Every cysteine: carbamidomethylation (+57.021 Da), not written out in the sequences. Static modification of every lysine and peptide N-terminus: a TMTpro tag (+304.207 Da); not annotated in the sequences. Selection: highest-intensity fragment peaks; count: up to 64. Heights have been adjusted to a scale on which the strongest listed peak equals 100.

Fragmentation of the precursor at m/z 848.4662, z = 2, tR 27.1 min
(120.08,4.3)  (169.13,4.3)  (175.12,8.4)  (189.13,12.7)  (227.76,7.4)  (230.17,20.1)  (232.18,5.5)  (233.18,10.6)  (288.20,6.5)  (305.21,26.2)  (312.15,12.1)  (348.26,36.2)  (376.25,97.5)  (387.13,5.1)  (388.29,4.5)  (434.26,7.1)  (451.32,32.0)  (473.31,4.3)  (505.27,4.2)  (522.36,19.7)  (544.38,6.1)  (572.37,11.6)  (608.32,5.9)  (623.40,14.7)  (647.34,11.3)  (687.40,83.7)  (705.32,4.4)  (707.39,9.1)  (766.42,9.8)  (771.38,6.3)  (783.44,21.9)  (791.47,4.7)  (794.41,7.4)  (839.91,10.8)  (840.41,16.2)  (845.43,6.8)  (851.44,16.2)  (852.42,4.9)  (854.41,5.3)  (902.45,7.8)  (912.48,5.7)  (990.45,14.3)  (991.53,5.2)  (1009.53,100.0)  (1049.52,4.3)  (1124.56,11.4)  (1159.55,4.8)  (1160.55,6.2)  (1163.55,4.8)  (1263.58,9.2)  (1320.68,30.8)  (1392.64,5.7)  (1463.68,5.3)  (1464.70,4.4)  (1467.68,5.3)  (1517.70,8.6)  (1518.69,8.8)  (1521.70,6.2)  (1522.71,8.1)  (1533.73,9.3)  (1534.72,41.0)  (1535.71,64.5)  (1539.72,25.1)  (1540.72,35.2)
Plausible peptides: {"APVDPECTAK": "99%"}
Monoisotopic mass: 1694.9159 Da
Intensity explained: 53%
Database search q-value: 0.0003
Observed mass: 1694.918 Da
Order taken from the database: none
Explained peaks:
whole tag: 305.21
int. PVD: 312.15
a1: 348.26
b1: 376.25
int. PEC: 387.13
y1: 451.32
b2: 473.31
y6 2+: 505.27
y2: 522.36
a3: 544.38
b3: 572.37
y3: 623.40
b4: 687.40
y4-NH3: 766.42
y4: 783.44
y5: 912.48
y6-H2O: 991.53
y6: 1009.53
y7: 1124.56
y9: 1320.68

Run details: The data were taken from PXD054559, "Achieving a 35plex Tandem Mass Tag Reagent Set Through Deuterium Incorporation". Species sampled: Homo sapiens. Conditions of this sample: material: cells. The digestion used trypsin. Note that fragmentation was by HCD.